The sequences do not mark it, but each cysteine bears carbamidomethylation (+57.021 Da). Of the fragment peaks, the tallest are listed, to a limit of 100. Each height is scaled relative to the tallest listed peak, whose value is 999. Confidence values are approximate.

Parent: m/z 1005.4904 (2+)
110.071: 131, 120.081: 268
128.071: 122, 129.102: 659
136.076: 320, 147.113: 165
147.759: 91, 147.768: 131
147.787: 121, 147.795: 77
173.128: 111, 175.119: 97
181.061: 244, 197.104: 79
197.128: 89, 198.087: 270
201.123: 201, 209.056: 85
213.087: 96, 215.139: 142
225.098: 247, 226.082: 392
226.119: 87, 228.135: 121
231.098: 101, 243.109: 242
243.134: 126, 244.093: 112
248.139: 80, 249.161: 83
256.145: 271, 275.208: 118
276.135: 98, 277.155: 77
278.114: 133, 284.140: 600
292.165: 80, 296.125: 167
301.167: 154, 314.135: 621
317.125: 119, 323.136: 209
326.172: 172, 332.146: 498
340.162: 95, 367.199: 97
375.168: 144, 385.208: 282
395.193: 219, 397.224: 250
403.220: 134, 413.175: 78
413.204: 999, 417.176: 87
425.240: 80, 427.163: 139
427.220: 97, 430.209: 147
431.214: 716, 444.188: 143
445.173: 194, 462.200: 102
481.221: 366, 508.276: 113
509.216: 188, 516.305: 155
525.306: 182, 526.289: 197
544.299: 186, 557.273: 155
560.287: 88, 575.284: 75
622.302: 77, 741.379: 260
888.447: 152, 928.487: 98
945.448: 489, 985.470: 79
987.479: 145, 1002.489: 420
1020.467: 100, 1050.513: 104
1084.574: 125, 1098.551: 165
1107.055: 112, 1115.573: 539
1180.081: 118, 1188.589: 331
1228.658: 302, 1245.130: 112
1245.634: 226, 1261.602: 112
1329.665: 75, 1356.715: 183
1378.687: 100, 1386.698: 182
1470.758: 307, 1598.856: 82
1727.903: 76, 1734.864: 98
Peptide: [Acetyl]-E[Glu->pyro-Glu]EEKNQILNFSESYKK
Probability: 0.99
Modifications: acetylation on the N-terminus and cyclisation to pyroglutamate on E1; Chemical formula: C89H136N22O31; Calculated monoisotopic mass: 2008.9742 Da; Precursor error: -3.9 ppm; Intensity explained: 23%; Backbone bonds with an ion: 12 of 15; Observed mass: 2008.966 Da; Order not shown by the fragments: E1-E2, S11-E12, S13-Y14
Fragment matches:
y(1): 147.113
y(2): 275.208
y(4): 525.306
y(6): 741.379
y(7): 888.447
y(8): 1002.489
y(9): 1115.573
y(10): 1228.658
y(11): 1356.715
y(12): 1470.758
y(13): 1598.856
y(14): 1727.903
y(1)-H2O: 129.102
y(4)-NH3: 508.276
y(8)-NH3: 985.470
y(9)-NH3: 1098.551
immonium F: 120.081
immonium Y: 136.076

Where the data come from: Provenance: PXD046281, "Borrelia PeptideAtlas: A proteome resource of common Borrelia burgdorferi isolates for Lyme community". The sample under study is from Borreliella burgdorferi. The sample: run type: fraction series; strain: B31-5A4; extract: total proteome, high pH reversed-phase fractionation; fraction: fraction 9.